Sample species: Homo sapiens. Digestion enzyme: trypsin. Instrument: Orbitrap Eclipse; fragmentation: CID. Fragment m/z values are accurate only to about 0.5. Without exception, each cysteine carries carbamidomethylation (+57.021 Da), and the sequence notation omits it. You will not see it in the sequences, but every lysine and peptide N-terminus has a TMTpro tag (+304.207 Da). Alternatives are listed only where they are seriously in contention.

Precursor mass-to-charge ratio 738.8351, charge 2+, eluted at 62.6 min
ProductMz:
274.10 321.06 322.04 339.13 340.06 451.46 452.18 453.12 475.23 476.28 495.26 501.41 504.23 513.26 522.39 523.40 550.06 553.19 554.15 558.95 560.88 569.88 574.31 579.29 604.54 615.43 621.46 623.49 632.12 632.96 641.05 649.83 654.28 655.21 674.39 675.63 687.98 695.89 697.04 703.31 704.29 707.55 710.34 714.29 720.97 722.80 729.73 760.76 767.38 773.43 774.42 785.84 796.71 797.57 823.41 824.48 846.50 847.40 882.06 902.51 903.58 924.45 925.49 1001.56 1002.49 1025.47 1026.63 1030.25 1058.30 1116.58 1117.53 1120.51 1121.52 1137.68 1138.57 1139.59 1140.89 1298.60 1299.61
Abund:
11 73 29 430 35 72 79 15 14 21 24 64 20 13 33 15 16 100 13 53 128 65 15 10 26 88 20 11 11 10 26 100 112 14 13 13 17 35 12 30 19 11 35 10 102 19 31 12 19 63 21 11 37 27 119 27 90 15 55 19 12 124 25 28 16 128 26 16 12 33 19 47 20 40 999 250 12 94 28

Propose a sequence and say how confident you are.
1. NCMLTTICC, probability 0.99

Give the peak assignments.
mz,ion
1138.57,b7
339.13,y2
1139.59,b7 13C
1025.47,b6
924.45,b5
823.41,b4
654.28,y5
553.19,y4
1298.60,b8
452.18,y3
321.06,y2-H2O
1120.51,b7-H2O
710.34,b3
1299.61,b8 13C
824.48,b4 13C
1026.63,b6 13C
925.49,b5 13C
453.12,y3 13C
655.21,y5 13C
554.15,y4 13C

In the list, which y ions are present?
y2, y3, y4 and y5.

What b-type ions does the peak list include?
b3, b4, b5, b6, b7 and b8.